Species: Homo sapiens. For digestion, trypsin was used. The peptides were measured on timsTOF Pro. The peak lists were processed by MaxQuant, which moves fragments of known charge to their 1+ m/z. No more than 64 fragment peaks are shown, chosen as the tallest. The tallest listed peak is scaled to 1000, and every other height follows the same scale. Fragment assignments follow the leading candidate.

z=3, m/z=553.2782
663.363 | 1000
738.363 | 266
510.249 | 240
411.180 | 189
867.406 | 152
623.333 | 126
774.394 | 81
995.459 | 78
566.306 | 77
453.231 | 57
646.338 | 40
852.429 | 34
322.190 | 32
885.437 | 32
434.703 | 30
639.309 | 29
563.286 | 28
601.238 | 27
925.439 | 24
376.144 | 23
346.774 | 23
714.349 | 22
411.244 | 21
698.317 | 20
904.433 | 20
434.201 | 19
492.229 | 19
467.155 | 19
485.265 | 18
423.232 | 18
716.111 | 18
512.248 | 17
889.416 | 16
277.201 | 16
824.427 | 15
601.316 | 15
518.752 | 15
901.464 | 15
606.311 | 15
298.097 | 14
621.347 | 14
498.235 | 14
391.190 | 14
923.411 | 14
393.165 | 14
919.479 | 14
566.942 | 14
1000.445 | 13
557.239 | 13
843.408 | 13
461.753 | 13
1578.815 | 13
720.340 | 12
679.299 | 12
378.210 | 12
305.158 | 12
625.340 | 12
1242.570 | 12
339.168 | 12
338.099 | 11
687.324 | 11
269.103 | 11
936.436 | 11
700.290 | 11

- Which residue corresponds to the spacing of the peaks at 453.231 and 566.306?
  The interval measures 113.075 and matches leucine or isoleucine (L/I), residue mass 113.084.

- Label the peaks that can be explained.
  m/z 322.190: y2
m/z 453.231: y3
m/z 566.306: y4
m/z 663.363: y5
m/z 298.097: b2
m/z 411.180: b3
m/z 510.249: b4
m/z 623.333: b5
m/z 738.363: b6
m/z 867.406: b7
m/z 434.201: b7 2+
m/z 995.459: b8
m/z 498.235: b8 2+
m/z 305.158: y2-NH3
m/z 646.338: y5-NH3
m/z 774.394: y6-NH3
m/z 393.165: b3-H2O
m/z 492.229: b4-H2O
m/z 720.340: b6-H2O

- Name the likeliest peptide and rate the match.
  {"C[Carbamidomethyl]HLVIDEQPLMFR": "99%"}